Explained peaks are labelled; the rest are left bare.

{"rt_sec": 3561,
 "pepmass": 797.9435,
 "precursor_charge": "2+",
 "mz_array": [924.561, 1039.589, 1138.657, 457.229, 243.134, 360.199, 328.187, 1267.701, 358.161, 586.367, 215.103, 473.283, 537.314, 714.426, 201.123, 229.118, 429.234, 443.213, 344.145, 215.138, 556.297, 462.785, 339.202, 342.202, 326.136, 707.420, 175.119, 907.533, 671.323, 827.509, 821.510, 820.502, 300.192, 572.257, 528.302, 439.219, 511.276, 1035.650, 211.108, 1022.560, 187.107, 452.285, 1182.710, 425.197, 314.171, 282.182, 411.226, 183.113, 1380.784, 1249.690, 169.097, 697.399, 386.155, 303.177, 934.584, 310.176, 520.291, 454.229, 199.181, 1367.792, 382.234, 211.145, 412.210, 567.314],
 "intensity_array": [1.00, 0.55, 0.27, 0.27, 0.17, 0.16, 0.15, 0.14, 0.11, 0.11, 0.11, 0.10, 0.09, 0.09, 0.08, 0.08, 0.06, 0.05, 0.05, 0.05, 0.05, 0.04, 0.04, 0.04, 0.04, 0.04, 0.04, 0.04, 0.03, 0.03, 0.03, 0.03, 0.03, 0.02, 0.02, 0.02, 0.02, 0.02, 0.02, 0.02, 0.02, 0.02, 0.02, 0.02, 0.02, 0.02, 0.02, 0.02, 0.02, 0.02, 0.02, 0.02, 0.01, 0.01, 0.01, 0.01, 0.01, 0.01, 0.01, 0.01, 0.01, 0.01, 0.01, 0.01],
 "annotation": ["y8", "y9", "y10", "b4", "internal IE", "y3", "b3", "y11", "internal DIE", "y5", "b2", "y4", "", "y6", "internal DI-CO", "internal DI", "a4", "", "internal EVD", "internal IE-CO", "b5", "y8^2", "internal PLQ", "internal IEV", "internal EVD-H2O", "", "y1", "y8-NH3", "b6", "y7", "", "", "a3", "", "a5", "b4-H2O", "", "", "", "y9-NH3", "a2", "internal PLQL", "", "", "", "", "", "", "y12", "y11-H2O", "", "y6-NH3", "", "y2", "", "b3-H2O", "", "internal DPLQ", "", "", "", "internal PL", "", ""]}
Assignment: VDIEVDPLQLLGQR
Conf.: very strong, 99%
Elemental formula: C70H119N19O23
Precursor mass error: -0.1 ppm
Observed mass: 1593.872 Da

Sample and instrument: Sample origin: Homo sapiens. The proteins had been digested by trypsin. The technique used to fragment the peptides was HCD.